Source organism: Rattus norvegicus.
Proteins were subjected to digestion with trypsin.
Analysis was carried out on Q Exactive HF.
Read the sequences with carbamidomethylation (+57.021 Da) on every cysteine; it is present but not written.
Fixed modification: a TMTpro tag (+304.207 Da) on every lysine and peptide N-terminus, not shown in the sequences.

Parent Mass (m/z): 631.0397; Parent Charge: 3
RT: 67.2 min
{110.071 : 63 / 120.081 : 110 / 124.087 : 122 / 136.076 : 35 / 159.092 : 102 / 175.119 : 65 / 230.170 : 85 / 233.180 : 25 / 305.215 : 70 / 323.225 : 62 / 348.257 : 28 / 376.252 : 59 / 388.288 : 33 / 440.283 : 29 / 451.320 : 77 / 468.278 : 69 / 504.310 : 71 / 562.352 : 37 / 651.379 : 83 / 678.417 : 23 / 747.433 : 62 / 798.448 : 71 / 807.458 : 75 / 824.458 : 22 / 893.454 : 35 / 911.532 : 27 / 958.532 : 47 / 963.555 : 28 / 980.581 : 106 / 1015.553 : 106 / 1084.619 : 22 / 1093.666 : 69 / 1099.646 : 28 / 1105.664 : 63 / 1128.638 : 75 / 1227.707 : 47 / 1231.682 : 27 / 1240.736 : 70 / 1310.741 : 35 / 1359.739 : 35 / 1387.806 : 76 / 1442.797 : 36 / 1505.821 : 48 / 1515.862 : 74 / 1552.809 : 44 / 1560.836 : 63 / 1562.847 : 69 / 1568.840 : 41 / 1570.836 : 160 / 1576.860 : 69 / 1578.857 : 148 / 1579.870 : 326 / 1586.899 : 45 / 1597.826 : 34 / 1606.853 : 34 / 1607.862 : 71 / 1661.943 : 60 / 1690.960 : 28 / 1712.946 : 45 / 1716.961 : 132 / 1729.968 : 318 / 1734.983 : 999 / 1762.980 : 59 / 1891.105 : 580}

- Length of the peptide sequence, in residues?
  Its length is 11 residues.

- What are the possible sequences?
  AQFFLGTTNKR
Reliability: very high
Other candidates: n/a

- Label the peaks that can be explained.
  precursor at 1891.11, immonium F at 120.08, y6 at 980.58, b3 at 651.38, y9 at 1387.81, y10 at 1515.86, b2 at 504.31, b4 at 798.45, cleaved tag at 305.22, y8 at 1240.74, y7 at 1093.67, y1 at 175.12, b1 at 376.25, a1 at 348.26, y6-NH3 at 963.56, b5 at 911.53

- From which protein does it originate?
  Armadillo repeat-containing protein 1 (Armc1, A0A9K3Y717), residues 131 to 141.

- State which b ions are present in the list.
  b1, b2, b3, b4 and b5.

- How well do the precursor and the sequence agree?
  Expected m/z 631.0397; deviation 0.0 ppm.